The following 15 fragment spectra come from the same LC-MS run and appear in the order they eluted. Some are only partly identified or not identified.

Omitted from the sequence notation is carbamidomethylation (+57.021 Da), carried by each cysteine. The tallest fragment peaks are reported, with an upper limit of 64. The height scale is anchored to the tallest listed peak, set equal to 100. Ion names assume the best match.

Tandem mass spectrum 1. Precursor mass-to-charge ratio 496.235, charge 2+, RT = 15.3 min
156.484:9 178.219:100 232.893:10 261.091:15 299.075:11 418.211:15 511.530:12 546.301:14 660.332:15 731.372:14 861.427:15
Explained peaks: 418.211 y3, 546.301 y4, 660.332 y5, 731.372 y6, 261.091 b2
Proposed peptides:
1. MEANKENR: 0.99
Monoisotopic mass: 990.4553 Da; Explained intensity: 32%; Backbone bonds with an ion: 4 of 7; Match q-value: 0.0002; Organism: Homo sapiens; Order not fixed by the main ion series: M1-E2, E6-R8

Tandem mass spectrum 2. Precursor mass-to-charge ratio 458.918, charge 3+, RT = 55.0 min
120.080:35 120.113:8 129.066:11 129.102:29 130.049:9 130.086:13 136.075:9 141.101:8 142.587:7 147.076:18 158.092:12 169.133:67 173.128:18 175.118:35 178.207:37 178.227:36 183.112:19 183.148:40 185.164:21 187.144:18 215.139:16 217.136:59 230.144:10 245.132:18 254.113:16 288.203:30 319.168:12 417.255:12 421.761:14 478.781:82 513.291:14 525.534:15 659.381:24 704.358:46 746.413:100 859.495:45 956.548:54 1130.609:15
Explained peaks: 175.118 y1, 288.203 y2, 659.381 y4, 746.413 y5, 859.495 y6, 956.548 y7, 478.781 y7²⁺, 1130.609 y9, 245.132 b2, 158.092 y1-NH3, 513.291 y8-H2O²⁺, 217.136 a2
Proposed peptides:
1. IMSSPLSK(+114.04)ELR: 0.99
Monoisotopic mass: 1373.7337 Da; Explained intensity: 47%; Backbone bonds with an ion: 7 of 10; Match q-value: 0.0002; Order not fixed by the main ion series: I1-M2, K8-E9

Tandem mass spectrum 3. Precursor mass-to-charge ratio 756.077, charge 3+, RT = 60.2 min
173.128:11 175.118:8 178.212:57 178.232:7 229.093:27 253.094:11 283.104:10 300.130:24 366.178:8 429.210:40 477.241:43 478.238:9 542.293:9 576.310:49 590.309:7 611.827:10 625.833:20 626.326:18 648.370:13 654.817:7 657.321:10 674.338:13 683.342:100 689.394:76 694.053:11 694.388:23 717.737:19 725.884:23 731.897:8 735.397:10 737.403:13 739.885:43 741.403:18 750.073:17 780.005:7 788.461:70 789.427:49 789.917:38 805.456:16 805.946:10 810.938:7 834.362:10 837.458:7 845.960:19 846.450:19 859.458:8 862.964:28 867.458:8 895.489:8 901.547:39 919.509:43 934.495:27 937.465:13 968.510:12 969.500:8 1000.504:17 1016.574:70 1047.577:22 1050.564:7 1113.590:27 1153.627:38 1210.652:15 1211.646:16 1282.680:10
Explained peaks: 175.118 y1, 477.241 y5, 576.310 y6, 689.394 y7, 788.461 y8, 901.547 y9, 1016.574 y10, 1153.627 y11, 741.403 y14²⁺, 805.456 y15²⁺, 862.964 y16²⁺, 919.509 y17²⁺, 694.053 y18³⁺, 717.737 y19³⁺, 429.210 b3, 542.293 b4, 657.321 b5, 1000.504 b8, 1113.590 b9, 625.833 b10²⁺, 683.342 b11²⁺, 739.885 b12²⁺, 845.960 b14²⁺, 895.489 b15²⁺, 674.338 b11-H2O²⁺, 750.073 precursor-H2O³⁺, 253.094 HD internal, 366.178 IHD internal, 694.388 y18³⁺ 13C
Proposed peptides:
1. DAK(+114.04)LDKSQIHDIVLVGGSTR: 0.99
Monoisotopic mass: 2265.2077 Da; Explained intensity: 62%; Backbone bonds with an ion: 15 of 19; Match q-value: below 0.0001; Organism: Homo sapiens; Order not fixed by the main ion series: S7-Q8, G16-T19

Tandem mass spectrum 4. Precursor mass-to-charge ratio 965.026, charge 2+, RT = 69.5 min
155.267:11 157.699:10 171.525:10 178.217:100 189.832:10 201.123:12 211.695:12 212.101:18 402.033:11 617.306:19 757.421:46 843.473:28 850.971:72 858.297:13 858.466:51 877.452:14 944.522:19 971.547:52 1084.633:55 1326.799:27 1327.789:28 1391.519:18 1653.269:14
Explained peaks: 757.421 y7, 858.466 y8, 971.547 y9, 1084.633 y10, 850.971 y14²⁺, 201.123 a2, 212.101 PN internal, 617.306 PNYK(+114.04) internal, 843.473 PNYK(+114.04)LI internal
Proposed peptides:
1. EVPNYK(+114.04)LITPAVVSER: 0.90
Monoisotopic mass: 1928.0367 Da; Explained intensity: 54%; Backbone bonds with an ion: 5 of 15; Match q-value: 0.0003; Organism: Homo sapiens; Order not fixed by the main ion series: E1-V2, P3-K6, P10-R16

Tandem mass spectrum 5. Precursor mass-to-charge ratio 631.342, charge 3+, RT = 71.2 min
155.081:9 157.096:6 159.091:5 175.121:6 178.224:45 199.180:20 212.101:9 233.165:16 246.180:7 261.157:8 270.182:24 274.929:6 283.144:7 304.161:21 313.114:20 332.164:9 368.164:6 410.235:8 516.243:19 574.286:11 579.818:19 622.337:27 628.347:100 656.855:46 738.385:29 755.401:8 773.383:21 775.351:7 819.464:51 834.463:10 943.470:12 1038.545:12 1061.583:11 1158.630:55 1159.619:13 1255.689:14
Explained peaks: 261.157 y1, 1061.583 y9, 1158.630 y10, 579.818 y10²⁺, 1255.689 y11, 628.347 y11²⁺, 656.855 y12²⁺, 738.385 y13²⁺, 157.096 b2, 270.182 b3, 155.081 GP internal
Proposed peptides:
1. GVLFYGPPGCGKTLLAK(+114.04): 0.95
Monoisotopic mass: 1891.0026 Da; Explained intensity: 46%; Backbone bonds with an ion: 8 of 16; Organism: Homo sapiens; Order not fixed by the main ion series: G1-V2, G9-A16

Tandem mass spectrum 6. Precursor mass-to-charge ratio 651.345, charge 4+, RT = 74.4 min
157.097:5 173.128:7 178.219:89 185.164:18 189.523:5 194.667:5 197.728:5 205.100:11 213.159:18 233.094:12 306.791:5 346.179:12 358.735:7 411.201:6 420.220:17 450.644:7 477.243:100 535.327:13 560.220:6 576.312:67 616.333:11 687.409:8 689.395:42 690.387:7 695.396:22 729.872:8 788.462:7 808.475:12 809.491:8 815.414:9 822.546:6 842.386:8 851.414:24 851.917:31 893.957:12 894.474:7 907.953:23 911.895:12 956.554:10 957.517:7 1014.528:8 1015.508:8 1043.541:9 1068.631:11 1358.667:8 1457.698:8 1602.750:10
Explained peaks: 420.220 y4, 477.243 y5, 576.312 y6, 689.395 y7, 788.462 y8, 213.159 b2, 1014.528 b8, 851.414 b14²⁺, 907.953 b15²⁺, 185.164 a2, 157.097 VG internal, 851.917 b14²⁺ 13C
Proposed peptides:
1. VLEDSDLK(+114.04)KSDIDEIVLVGGSTR: 0.45
2. VLEDSDLKK(+114.04)SDIDEIVLVGGSTR: 0.45
The doubt is over which residue is modified.
Organism: Homo sapiens

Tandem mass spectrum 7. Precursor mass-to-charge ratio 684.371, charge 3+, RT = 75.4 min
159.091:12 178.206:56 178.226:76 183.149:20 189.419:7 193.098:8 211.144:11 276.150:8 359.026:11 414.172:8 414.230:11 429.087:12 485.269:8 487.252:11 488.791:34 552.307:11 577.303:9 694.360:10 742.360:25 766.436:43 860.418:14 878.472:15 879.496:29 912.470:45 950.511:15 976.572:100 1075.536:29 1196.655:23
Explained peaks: 552.307 y4, 766.436 y6, 976.572 y8, 488.791 y8²⁺, 1196.655 y10, 742.360 b5, 912.470 b7, 1075.536 b8, 183.149 PI-CO internal, 211.144 PI internal
Proposed peptides:
1. K(+114.04)HSQFIGYPITLYLEK: 0.45
2. K(+114.04)HSQFLGYPITLYLEK: 0.45
The sequence fits with Ile and with Leu.

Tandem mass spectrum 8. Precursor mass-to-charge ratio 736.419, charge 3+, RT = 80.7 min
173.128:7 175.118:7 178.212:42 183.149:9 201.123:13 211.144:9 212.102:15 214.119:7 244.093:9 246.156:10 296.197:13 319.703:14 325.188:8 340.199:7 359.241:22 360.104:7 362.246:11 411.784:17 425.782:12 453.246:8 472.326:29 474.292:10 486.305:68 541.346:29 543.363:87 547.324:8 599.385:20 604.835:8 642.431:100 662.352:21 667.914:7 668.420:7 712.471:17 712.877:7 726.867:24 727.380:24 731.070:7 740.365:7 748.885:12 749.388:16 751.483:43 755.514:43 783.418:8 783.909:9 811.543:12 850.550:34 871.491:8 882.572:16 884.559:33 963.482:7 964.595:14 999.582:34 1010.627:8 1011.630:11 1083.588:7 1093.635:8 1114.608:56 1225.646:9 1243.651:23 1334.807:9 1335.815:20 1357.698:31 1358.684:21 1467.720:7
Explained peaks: 175.118 y1, 246.156 y2, 359.241 y3, 472.326 y4, 543.363 y5, 642.431 y6, 755.514 y7, 884.559 y8, 999.582 y9, 1114.608 y10, 1243.651 y11, 1357.698 y12, 541.346 b4, 319.703 b5²⁺, 751.483 b6, 850.550 b7, 425.782 b7²⁺, 964.595 b8, 1093.635 b9, 547.324 b9²⁺, 604.835 b10²⁺, 662.352 b11²⁺, 726.867 b12²⁺, 783.418 b13²⁺, 1225.646 y11-H2O, 474.292 b8-NH3²⁺, 183.149 LP-CO internal, 211.144 LP internal, 214.119 VN internal, 244.093 NE internal, 360.104 EDD internal
Proposed peptides:
1. K(+114.04)GKLPIVNEDDELVAIIAR: 0.65
2. KGK(+114.04)LPIVNEDDELVAIIAR: 0.35
The doubt is over which residue is modified.
Organism: Homo sapiens

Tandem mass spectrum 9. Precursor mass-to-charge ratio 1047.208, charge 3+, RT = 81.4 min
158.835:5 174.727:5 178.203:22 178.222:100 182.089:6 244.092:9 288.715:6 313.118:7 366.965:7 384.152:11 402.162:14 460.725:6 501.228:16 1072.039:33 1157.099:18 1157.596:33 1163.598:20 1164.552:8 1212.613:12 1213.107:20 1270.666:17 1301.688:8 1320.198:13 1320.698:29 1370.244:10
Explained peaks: 1163.598 y10, 1072.039 y18²⁺, 1157.099 y20²⁺, 1270.666 y22²⁺, 1320.198 y23²⁺, 244.092 b2, 402.162 b4, 501.228 b5, 1212.613 y21-NH3²⁺, 313.118 b3-H2O, 384.152 b4-H2O, 1157.596 y20²⁺ 13C, 1213.107 y21-NH3²⁺ 13C, 1320.698 y23²⁺ 13C
Proposed peptides:
1. DQSAVVVQGLPEGVAFK(+114.04)HPENYDLATLK: 0.90
Monoisotopic mass: 3138.5986 Da; Explained intensity: 58%; Backbone bonds with an ion: 7 of 27; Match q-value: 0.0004; Organism: Homo sapiens; Order not fixed by the main ion series: D1-Q2, S3-A4, V7-Q8, G9-L10, P11-H18, P19-K28

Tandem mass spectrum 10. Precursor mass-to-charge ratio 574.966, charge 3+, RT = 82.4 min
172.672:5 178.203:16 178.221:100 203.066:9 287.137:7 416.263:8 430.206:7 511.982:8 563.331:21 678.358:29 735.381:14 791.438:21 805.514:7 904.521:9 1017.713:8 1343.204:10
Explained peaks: 416.263 y4, 563.331 y5, 678.358 y6, 791.438 y7, 904.521 y8, 203.066 b2
Proposed peptides:
1. SDCTLK(+114.04)ILDFGLAR: 0.90
Monoisotopic mass: 1721.8771 Da; Explained intensity: 35%; Backbone bonds with an ion: 6 of 13; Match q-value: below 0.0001; Order not fixed by the main ion series: S1-D2, C3-K6, G11-R14

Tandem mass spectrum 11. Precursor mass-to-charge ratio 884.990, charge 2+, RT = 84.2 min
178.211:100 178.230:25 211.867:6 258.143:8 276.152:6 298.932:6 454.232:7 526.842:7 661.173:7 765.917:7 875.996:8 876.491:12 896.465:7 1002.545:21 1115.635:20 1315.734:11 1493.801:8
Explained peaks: 276.152 y2, 1002.545 y8, 1115.635 y9, 1315.734 y11, 454.232 b4, 896.465 b8, 1493.801 b13, 258.143 y2-H2O, 875.996 precursor-H2O²⁺, 876.491 precursor-NH3²⁺
Proposed peptides:
1. (-17.03)-QKVDSLLENLEKIEK: 0.90
Monoisotopic mass: 1767.9618 Da; Explained intensity: 41%; Backbone bonds with an ion: 5 of 14; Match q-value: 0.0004; Order not fixed by the main ion series: Q1-D4, S5-L6, N9-I13, E14-K15

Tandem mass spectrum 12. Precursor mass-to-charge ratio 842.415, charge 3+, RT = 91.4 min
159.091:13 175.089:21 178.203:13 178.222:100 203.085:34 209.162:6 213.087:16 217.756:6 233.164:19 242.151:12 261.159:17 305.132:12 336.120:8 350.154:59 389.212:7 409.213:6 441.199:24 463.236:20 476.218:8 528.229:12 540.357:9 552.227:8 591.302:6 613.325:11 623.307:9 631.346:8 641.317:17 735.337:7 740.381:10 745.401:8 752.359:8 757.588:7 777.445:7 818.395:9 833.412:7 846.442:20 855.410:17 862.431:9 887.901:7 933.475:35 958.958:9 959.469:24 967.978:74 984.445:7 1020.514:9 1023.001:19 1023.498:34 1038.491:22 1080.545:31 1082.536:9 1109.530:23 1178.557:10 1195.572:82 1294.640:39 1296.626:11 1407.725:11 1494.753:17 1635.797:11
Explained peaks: 631.346 y4, 745.401 y5, 846.442 y6, 933.475 y7, 1080.545 y8, 1195.572 y9, 1294.640 y10, 1407.725 y11, 1494.753 y12, 967.978 y16²⁺, 203.085 b2, 350.154 b3, 463.236 b4, 591.302 b5, 1178.557 y9-NH3, 959.469 y16-NH3²⁺, 1023.001 y17-H2O²⁺, 1023.498 y17-NH3²⁺, 175.089 a2, 213.087 PD internal, 233.164 FL-CO internal, 242.151 LQ internal, 261.159 FL internal, 441.199 PDLD internal, 528.229 PDLDS internal, 641.317 PDLDSL internal
Proposed peptides:
1. AMFLQPDLDSLVDFSTNNQK(+114.04)K: 0.95
Monoisotopic mass: 2524.2268 Da; Explained intensity: 62%; Backbone bonds with an ion: 13 of 20; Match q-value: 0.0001; Organism: Homo sapiens; Order not fixed by the main ion series: A1-M2, P6-D9, N18-K21

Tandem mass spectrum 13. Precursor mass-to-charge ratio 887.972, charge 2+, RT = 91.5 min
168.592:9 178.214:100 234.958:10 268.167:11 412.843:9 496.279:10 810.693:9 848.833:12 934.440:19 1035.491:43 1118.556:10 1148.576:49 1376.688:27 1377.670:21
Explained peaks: 934.440 y8, 1035.491 y9, 1148.576 y10, 1376.688 y12, 268.167 b3-H2O, 496.279 b5-H2O
Proposed peptides:
1. LTAIDILTTCAADIQR: 0.90
Monoisotopic mass: 1773.9295 Da; Explained intensity: 47%; Backbone bonds with an ion: 4 of 15; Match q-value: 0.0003; Organism: Homo sapiens; Order not fixed by the main ion series: L1-I4, D5-I6, T9-R16

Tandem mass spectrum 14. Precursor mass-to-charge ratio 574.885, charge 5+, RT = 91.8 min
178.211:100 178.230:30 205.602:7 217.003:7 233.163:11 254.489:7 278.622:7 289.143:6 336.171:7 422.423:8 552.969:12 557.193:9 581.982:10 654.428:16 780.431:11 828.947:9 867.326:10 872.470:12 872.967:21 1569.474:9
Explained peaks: 780.431 y14²⁺, 828.947 y15²⁺, 552.969 y15³⁺, 872.470 y16²⁺, 581.982 y16³⁺, 557.193 b4, 867.326 b6, 872.967 y16²⁺ 13C
Proposed peptides:
1. VHCCFYFISPFGHGLKPLDVAFMK: 0.60

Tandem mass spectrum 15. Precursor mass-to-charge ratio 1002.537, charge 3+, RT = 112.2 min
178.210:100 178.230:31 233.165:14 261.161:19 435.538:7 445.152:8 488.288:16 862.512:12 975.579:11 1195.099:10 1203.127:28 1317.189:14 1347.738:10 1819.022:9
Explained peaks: 862.512 y8, 1203.127 y20²⁺, 261.161 b2, 488.288 b5, 233.165 a2
Proposed peptides:
1. LFIGGLPNYLNDDQVK(+114.04)ELLTSFGPLK: 0.60

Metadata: The sample was sourced from Homo sapiens. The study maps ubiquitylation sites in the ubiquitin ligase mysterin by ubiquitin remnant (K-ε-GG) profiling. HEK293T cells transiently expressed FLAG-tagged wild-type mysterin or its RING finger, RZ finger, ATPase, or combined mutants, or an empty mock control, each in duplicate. Sample details: strain: HEK293T; material: cells; genotype: mysterin RING finger and ATPase mutant (H4014N/K2426A/K2775A) overexpression; extract: K-ε-GG ubiquitin remnant peptide enrichment. Digested with trypsin. Precursors were fragmented using HCD; instrument: Orbitrap Fusion Lumos.